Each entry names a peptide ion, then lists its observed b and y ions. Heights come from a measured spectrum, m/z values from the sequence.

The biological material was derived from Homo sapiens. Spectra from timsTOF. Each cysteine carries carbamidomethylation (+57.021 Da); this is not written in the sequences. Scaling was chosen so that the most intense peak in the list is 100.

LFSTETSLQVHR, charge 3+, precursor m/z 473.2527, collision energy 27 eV
312.178 75 y(2)
420.738 100 y(7)^2
535.783 53 y(9)^2
539.305 58 y(4)
578.282 73 b(5)
652.389 65 y(5)
652.833 78 y(11)^2
739.421 70 y(6)
840.469 63 y(7)
969.511 47 y(8)
1070.559 75 y(9)

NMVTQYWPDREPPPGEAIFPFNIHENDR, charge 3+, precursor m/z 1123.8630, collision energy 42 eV
345.159 42 b(3)
404.189 33 y(3)
446.207 67 b(4)
571.273 90 y(9)^2
574.265 26 b(5)
670.290 17 y(5)
737.329 29 b(6)
897.417 30 y(7)
923.408 21 b(7)
926.952 57 y(16)^2
975.479 83 y(17)^2
984.949 49 b(17)^2
1041.491 89 b(18)^2
1044.486 34 y(8)
1115.025 100 b(19)^2
1141.538 10 y(9)
1163.552 51 b(20)^2
1224.091 78 y(21)^2
1288.607 50 y(10)
1317.130 63 y(22)^2
1398.662 43 y(23)^2
1420.631 24 b(11)

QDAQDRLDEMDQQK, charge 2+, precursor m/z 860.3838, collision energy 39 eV
315.130 67 b(3)
518.257 53 y(4)
558.215 94 b(5)
649.297 98 y(5)
827.401 100 b(7)
942.428 99 b(8)
1071.470 42 b(9)
1162.552 77 y(9)
1317.538 95 b(11)

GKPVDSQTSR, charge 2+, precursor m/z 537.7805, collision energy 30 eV
363.199 38 y(3)
491.257 46 y(4)
497.272 64 b(5)
578.289 67 y(5)
693.316 100 y(6)
792.385 50 y(7)
889.437 97 y(8)

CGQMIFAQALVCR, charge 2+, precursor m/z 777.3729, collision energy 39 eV
335.150 37 y(2)
346.118 86 b(3)
434.218 100 y(3)
477.158 22 b(4)
547.302 34 y(4)
590.242 45 b(5)
618.339 41 y(5)
737.311 23 b(6)
746.398 43 y(6)
808.348 19 b(7)
817.435 61 y(7)
964.503 75 y(8)
1007.444 32 b(9)
1077.587 55 y(9)
1208.628 5 y(10)
1219.596 12 b(11)

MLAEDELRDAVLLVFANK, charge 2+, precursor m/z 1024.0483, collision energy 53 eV
479.261 51 y(4)
691.414 53 y(6)
804.498 100 y(7)
1089.630 69 y(10)
1243.599 50 b(11)
1356.683 75 b(12)

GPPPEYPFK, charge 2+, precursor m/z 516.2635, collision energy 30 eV
391.234 42 y(3)
554.297 76 y(4)
641.293 36 b(6)
683.340 57 y(5)
780.393 45 y(6)
877.445 100 y(7)

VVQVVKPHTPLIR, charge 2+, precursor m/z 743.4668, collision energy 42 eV
327.203 65 b(3)
426.271 49 b(4)
498.340 59 y(4)
525.340 48 b(5)
599.388 39 y(5)
736.446 30 y(6)
833.499 96 y(7)
887.546 5 b(8)
961.594 100 y(8)
1060.663 25 y(9)
1159.731 30 y(10)

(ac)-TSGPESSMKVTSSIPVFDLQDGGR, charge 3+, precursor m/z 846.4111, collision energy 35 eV
288.119 6 b(3)
552.278 100 y(10)^2
608.820 16 y(11)^2
617.785 14 b(12)^2
645.331 1 y(6)
661.301 52 b(13)^2
717.843 47 b(14)^2
766.369 10 b(15)^2
1006.495 10 y(9)
1103.548 28 y(10)
1216.632 5 y(11)
1321.594 6 b(13)
1434.678 5 b(14)

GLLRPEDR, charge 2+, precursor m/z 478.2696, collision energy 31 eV
419.188 71 y(3)
440.298 100 b(4)
516.241 42 y(4)
666.393 65 b(6)
781.420 63 b(7)
785.426 23 y(6)